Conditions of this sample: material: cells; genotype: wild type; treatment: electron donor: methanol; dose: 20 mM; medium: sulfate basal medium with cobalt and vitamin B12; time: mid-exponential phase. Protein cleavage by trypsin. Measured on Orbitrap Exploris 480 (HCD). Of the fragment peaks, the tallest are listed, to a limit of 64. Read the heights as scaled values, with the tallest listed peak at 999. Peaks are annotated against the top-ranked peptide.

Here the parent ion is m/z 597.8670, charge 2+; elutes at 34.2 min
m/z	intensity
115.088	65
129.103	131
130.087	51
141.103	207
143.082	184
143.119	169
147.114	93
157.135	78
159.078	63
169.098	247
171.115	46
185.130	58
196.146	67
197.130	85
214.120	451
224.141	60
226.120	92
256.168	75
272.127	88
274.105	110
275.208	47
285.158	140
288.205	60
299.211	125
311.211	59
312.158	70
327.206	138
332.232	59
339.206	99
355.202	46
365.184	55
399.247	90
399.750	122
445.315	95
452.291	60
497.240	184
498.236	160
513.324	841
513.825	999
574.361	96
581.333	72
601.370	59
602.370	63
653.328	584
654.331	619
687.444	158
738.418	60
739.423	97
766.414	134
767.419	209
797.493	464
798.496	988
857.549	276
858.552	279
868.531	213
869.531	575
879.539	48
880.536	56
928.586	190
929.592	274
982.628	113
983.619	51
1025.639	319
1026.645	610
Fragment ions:
y(2) +LR: 288.205
y(5) +LAE: 601.370
y(7) +PV: 797.493
y(7)++: 399.247
y(8) +A: 868.531
b(2) +AA: 143.082
b(3) +A: 214.120
b(4) +I: 327.206
a(2): 115.088
a(4): 299.211
Peptide matches:
* AAAIAPVLAELR	very likely, 90%
Mods: none; Molecular formula: C54H95N15O15; Monoisotopic mass: 1193.7132 Da; Error: +5.2 ppm; Matched intensity: 15%; Cleavages seen: 6 of 11; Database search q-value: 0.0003; From protein: Metal-dependent carboxypeptidase (C3Y92_08940, A0A4P6HLB2); Protein positions: 169-180